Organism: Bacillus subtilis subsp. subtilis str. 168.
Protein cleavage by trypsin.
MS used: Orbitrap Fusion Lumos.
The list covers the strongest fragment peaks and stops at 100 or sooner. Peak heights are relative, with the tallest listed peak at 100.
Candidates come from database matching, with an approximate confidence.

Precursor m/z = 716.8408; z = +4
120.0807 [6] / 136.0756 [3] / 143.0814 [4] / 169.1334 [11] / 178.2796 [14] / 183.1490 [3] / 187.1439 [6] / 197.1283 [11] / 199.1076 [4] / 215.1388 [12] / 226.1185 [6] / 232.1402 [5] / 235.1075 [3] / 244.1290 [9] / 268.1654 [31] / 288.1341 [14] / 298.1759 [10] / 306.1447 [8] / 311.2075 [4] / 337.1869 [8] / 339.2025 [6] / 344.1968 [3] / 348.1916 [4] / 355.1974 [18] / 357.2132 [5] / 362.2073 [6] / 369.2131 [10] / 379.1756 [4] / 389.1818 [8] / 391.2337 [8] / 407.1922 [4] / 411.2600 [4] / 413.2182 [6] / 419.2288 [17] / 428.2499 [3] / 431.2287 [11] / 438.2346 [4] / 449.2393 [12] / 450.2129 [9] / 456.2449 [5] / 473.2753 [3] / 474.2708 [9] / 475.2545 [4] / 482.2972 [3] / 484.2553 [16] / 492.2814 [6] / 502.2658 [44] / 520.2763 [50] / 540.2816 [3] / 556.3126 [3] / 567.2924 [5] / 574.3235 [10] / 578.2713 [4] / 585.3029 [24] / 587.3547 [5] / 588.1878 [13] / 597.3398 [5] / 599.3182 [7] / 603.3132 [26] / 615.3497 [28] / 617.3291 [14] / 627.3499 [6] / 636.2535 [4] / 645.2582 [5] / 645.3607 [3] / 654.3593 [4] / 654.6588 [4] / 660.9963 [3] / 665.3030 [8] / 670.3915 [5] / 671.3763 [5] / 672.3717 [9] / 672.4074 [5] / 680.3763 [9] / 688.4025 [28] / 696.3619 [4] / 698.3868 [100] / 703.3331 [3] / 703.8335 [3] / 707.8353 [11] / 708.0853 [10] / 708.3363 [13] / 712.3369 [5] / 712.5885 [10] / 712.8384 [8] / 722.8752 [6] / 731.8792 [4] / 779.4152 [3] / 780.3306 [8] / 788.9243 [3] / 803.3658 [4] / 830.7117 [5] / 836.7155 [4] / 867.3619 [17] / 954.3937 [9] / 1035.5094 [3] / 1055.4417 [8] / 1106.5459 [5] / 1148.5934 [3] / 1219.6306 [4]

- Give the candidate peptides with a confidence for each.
  AATIAAEDILHDIGAISM[+15.9949]TSSDSQAM[+15.9949]GR
Probability: 0.99

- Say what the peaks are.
  232.14: y(2)
379.18: y(3)
450.21: y(4)
578.27: y(5)
665.30: y(6)
780.33: y(7)
867.36: y(8)
954.39: y(9)
1055.44: y(10)
645.26: y(12) 2+
836.72: y(24) 3+
143.08: b(2)
244.13: b(3)
357.21: b(4)
428.25: b(5)
696.36: b(14) 2+
731.88: b(15) 2+
803.37: y(8)-CH4SO
636.25: y(12)-H2O 2+
226.12: b(3)-H2O
339.20: b(4)-H2O
722.88: b(15)-H2O 2+
779.42: b(16)-H2O 2+
712.34: precursor-H2O 4+
712.59: precursor-NH3 4+
712.84: precursor-NH3 4+ 13C

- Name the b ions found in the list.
  b2, b3, b4, b5, b14 and b15.

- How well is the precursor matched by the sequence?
  The m/z calculates to 716.8405, so the error is +0.5 ppm.